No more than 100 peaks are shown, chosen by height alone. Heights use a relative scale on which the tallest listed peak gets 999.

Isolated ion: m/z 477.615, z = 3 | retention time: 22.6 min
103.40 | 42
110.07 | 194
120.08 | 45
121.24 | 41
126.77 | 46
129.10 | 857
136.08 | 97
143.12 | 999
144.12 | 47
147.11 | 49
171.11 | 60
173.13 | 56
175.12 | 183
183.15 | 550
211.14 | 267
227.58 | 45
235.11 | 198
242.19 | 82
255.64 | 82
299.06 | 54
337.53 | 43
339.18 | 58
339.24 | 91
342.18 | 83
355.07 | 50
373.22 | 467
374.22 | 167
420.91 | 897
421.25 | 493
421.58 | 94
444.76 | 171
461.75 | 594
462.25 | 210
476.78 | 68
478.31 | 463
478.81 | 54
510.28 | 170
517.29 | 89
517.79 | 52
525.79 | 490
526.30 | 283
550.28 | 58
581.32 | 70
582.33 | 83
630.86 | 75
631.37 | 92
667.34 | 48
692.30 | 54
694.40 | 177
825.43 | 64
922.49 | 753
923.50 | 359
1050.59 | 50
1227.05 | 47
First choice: GIPLKPMLAHPTR
Confidence: 99%
Close rivals: none in contention
Calculated mass: 1429.8228 Da
Organism: Homo sapiens
Stretches of unproven order: G1-I2, P3-L4, P11-T12
What each peak is: 110.07 imm. H, 143.12 a2, 144.12 a2 isotope, 171.11 b2, 175.12 y1, 183.15 internal IP-CO, 211.14 internal IP, 242.19 internal LK, 255.64 y4^2+, 339.24 internal PLK, 342.18 internal PML, 373.22 y3, 374.22 y3 isotope, 420.91 y11^3+, 421.25 y11^3+ isotope, 421.58 y11^3+ 2nd isotope, 461.75 y8^2+, 462.25 y8^2+ isotope, 510.28 y4, 517.29 y9-NH3^2+, 517.79 y9-NH3^2+ isotope, 525.79 y9^2+, 526.30 y9^2+ isotope, 550.28 internal PMLAH, 581.32 y5, 630.86 y11^2+, 694.40 y6, 825.43 y7, 922.49 y8, 1050.59 y9

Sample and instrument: Sample origin: Homo sapiens. Sample details: run type: fraction series; strain: Hep3B; material: cells; health: hepatocellular carcinoma; method: Q Exactive, data-dependent LC-MS/MS; fraction: fraction 17. The method of fragmentation was HCD.